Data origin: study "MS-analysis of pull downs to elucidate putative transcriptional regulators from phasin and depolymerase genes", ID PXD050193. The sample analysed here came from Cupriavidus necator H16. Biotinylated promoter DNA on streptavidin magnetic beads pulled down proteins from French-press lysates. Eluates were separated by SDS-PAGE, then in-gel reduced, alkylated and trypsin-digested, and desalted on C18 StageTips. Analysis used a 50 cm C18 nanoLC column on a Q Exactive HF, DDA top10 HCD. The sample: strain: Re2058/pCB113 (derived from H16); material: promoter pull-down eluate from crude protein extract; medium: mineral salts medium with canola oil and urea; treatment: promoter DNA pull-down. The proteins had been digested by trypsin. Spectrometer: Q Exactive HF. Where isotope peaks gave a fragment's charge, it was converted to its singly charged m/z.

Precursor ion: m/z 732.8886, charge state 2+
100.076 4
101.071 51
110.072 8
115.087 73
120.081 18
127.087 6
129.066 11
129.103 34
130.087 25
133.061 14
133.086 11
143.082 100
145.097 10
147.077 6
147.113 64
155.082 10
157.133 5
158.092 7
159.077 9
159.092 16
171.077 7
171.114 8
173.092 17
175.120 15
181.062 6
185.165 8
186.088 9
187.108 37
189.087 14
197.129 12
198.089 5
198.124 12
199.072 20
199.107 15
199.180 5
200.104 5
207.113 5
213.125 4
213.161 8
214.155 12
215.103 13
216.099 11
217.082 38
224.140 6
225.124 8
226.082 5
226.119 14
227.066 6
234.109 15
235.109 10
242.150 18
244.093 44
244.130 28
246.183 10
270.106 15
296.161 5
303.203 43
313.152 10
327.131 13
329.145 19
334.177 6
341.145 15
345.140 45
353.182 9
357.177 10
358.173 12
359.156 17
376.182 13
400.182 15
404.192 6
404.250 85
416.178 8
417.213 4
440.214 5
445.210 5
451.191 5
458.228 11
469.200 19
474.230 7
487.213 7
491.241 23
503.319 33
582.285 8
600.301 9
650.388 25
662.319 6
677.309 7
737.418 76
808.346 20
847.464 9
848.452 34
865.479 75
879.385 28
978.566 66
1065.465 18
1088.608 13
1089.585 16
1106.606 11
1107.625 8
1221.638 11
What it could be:
1. AATDQLQSFVTGVK	99%
Precursor mass error: +0.4 ppm
Explained intensity: 70%
Backbone bonds with an ion: 12 of 13
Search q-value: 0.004
Organism: Cupriavidus necator
Precursor neutral mass: 1463.763 Da
Interpreted peaks: Imm-Q 101.071, a2 115.087, Imm-F 120.081, y1-H2O 129.103, y1-NH3 130.087, b2 143.082, int(AT-CO) 145.097, y1 147.113, int(AT-H2O) 155.082, int(TG) 159.077, int(AT) 173.092, int(TD-CO) 189.087, int(QS-H2O) 198.089, int(TD-H2O) 199.072, int(SF-CO) 207.113, int(QL-CO) 214.155, int(QS) 216.099, int(TD) 217.082, b3-H2O 226.119, int(SF) 235.109, int(QL) 242.150, int(DQ) 244.093, b3 244.130, y2 246.183, y3 303.203, int(TDQ-H2O) 327.131, int(SFV) 334.177, b4-H2O 341.145, int(TDQ) 345.140, int(DQL) 357.177, b4 359.156, y4 404.250, int(ATDQ) 416.178, int(TDQL) 458.228, b5-H2O 469.200, b5 487.213, y5 503.319, b6-H2O 582.285, b6 600.301, y6 650.388, y7 737.418, y8-H2O 847.464, y8-NH3 848.452, y8 865.479, y9 978.566, y10-H2O 1088.608, y10-NH3 1089.585, y11 1221.638